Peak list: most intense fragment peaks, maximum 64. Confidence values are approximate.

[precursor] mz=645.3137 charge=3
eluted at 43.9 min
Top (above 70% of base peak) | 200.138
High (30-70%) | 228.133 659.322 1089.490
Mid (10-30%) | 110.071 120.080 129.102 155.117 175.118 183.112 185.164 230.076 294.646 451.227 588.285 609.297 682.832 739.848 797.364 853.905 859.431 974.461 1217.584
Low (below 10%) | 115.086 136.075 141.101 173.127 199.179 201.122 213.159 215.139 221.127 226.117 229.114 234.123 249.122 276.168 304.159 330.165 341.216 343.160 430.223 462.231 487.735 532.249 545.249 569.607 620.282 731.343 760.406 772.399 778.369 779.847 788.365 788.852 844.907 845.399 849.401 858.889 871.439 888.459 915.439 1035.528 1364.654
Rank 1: NLIDNFKDDSIAHFER - firm
Molecular formula: C85H128N24O28
Precursor mass error: -7.1 ppm
Explained intensity: 81%
Cleavages seen: 14 of 15
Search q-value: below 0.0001
Precursor neutral mass: 1932.919 Da
Order taken from the database: N1-L2
Identified fragments:
a2	200.138
y9	1089.490
y5	659.322
b2	228.133
y4	588.285
imm F	120.080
y13(2+)	797.364
y1	175.118
y7	859.431
y3	451.227
y14(2+)	853.905
y8	974.461
internal SI-H2O	183.112
y10(2+)	609.297
internal DN	230.076
y12(2+)	739.848
y10	1217.584
imm H	110.071
y4(2+)	294.646
y11(2+)	682.832
y13-NH3(2+)	788.852
b3	341.216
y6	772.399
internal IDN	343.160
y5(2+)	330.165
y14-NH3(2+)	845.399
y2	304.159
y3(2+)	226.117
internal FK	276.168
y9(2+)	545.249
internal SI-CO	173.127
internal SI	201.122
y14(3+)	569.607
y12-NH3(2+)	731.343
y13-H2O(2+)	788.365
y8(2+)	487.735
y11	1364.654
y14-H2O(2+)	844.907
y7(2+)	430.223

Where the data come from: The digestion used trypsin. Spectra were recorded on Orbitrap Exploris 480 using HCD fragmentation.